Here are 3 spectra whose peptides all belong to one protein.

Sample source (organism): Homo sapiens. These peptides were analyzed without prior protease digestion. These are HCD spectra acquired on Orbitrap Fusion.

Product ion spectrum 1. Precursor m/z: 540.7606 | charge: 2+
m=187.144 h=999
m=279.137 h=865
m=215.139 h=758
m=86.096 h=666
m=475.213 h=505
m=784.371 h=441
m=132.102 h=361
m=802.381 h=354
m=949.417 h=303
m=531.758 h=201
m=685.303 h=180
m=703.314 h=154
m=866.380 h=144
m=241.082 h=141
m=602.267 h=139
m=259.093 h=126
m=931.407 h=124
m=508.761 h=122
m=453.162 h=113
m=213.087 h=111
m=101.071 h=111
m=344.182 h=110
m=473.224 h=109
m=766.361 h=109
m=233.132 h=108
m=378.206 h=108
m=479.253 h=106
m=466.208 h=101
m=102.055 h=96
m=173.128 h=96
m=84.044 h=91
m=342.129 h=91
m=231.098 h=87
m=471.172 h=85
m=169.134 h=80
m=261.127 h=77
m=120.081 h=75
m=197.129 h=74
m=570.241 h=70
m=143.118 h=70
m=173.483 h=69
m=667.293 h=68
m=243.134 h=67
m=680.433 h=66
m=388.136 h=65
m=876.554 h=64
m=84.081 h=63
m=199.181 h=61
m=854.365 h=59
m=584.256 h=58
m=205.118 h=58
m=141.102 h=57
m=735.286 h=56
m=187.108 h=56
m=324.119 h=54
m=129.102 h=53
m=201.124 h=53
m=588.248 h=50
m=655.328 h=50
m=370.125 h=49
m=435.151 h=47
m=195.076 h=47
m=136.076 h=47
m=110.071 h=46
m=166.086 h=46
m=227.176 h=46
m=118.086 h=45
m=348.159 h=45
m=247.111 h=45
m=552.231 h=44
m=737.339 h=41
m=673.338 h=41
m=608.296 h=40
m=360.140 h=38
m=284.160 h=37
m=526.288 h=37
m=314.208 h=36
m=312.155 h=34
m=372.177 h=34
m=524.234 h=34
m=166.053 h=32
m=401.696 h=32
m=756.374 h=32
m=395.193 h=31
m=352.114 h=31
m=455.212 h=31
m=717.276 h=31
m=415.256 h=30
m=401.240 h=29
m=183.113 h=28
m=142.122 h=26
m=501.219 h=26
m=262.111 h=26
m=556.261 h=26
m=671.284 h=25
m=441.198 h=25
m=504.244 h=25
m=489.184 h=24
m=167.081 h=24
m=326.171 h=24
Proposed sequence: TLEEETVM[Oxidation]L [confident, 99%]
Peak assignments: a2 = 187.144, y2 = 279.137, b2 = 215.139, imm(L/I) = 86.096, b7-18 = 784.371, y1 = 132.102, b7 = 802.381, b8 = 949.417, precursor-18^2+ = 531.758, b6-18 = 685.303, b6 = 703.314, y7 = 866.380, int. EE-18 = 241.082, b5 = 602.267, int. EE = 259.093, b8-18 = 931.407, precursor-64^2+ = 508.761, int. ET-18 = 213.087, b3 = 344.182, b4 = 473.224, y3 = 378.206, y4 = 479.253, imm(E) = 102.055, int. TV-28 = 173.128, imm(E-18) = 84.044, int. EET-18 = 342.129, int. ET = 231.098, y2-18 = 261.127, b2-18 = 197.129, int. LE = 243.134, int. EEE = 388.136, b5-18 = 584.256, int. TV = 201.124, int. EEE-18 = 370.125, int. TVM[Oxidation] = 348.159, int. VM[Oxidation] = 247.111, y6 = 737.339, y6-64 = 673.338, y5 = 608.296, int. EET = 360.140, y3-64 = 314.208, int. LEE = 372.177, b4-18 = 455.212, y4-64 = 415.256, int. TV-18 = 183.113, int. LEEE = 501.219, int. EEET = 489.184, b3-18 = 326.171

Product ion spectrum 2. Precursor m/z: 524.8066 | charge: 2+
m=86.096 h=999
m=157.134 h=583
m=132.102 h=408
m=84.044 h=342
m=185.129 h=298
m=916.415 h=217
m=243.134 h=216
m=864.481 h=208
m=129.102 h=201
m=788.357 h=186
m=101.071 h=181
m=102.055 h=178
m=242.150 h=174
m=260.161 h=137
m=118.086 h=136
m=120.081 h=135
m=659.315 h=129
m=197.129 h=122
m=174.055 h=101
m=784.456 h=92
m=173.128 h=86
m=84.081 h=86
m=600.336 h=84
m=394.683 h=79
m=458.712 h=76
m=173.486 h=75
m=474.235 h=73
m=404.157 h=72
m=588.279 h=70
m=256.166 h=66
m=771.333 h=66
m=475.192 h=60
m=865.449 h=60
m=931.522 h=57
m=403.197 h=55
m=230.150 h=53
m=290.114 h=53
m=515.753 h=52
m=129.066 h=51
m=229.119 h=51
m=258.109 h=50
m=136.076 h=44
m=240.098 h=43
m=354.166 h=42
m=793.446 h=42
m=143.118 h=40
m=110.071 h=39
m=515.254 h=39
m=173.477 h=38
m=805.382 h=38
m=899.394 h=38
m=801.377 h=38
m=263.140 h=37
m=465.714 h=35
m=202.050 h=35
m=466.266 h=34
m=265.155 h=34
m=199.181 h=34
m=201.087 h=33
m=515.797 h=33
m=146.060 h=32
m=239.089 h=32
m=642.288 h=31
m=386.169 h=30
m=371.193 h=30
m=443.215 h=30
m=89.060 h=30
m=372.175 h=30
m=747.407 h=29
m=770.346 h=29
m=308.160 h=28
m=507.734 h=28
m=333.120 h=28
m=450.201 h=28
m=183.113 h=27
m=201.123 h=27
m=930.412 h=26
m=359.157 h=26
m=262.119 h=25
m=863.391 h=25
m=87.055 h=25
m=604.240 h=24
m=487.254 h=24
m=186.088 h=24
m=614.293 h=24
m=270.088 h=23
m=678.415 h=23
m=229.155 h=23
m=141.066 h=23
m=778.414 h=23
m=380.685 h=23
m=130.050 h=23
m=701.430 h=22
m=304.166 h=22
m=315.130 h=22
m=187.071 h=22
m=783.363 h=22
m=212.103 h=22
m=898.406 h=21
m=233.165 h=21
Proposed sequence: AIADATKIFV [confident, 99%]
Peak assignments: imm(L/I) = 86.096, a2 = 157.134, b2 = 185.129, y8 = 864.481, y1 = 118.086, imm(F) = 120.081, b8 = 784.456, imm(K-17) = 84.081, b3 = 256.166, b9 = 931.522, int. ADA = 258.109, y7 = 793.446, b9^2+ = 466.266, y2 = 265.155, precursor-18^2+ = 515.797, b4 = 371.193, int. ADAT = 359.157, y6 = 678.415

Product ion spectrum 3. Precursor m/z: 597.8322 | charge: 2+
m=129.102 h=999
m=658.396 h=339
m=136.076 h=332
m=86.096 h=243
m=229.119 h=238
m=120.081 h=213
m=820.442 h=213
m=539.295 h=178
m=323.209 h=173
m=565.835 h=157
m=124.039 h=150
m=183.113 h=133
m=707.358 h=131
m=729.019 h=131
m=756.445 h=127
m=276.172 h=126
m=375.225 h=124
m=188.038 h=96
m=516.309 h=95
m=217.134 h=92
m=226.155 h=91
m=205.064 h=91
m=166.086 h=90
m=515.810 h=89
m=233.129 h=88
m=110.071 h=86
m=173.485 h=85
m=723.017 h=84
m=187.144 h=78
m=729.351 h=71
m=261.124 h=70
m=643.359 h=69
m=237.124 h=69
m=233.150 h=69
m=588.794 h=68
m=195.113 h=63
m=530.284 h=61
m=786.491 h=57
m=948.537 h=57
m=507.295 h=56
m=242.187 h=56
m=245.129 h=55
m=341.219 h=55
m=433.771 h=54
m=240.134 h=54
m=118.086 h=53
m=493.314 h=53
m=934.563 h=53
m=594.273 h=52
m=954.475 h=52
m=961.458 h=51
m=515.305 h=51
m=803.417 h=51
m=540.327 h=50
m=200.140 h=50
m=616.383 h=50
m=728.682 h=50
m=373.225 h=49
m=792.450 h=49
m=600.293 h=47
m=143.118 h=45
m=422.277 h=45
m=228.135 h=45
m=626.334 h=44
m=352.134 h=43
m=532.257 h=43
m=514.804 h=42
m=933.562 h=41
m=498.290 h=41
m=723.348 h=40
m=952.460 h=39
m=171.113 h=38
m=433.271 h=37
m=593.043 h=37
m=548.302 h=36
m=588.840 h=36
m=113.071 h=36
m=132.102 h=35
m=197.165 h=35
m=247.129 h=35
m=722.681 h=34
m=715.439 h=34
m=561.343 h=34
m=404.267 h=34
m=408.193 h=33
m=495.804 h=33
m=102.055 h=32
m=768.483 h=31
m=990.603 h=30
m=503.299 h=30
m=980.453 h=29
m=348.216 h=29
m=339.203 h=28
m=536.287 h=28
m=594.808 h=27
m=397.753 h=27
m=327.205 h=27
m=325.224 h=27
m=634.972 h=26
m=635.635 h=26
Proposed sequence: GM[Oxidation]FKNLLKEV [confident, 99%]
Peak assignments: imm(L/I) = 86.096, y2-18 = 229.119, imm(F) = 120.081, b7 = 820.442, b9^2+ = 539.295, precursor-64^2+ = 565.835, b6 = 707.358, b7-64 = 756.445, y3 = 375.225, b2 = 205.064, b6-64 = 643.359, b9-18^2+ = 530.284, b8 = 948.537, int. NLL = 341.219, y1 = 118.086, b5 = 594.273, b7-17 = 803.417, a7 = 792.450, b3 = 352.134, y2 = 247.129, y6 = 715.439, y8^2+ = 495.804, imm(E) = 102.055, y8 = 990.603, int. FKNL = 503.299
Likely co-fragmented peptide: YPFKPPKVAF (2+, m/z 597.34): y1 = 166.086, y2 = 237.124, b2 = 261.124, b3 = 408.193, b4 = 536.287, y5 = 561.343, y6 = 658.396, y7 = 786.491, y8 = 933.562

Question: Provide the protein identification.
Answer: DNA-directed RNA polymerase II subunit RPB2 (POLR2B, P30876).

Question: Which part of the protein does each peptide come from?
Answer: GMFKNLLKEV (406-415), AIADATKIFV (560-569), TLEEETVML (667-675).

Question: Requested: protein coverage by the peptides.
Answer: 29 out of 1174 residues (2%).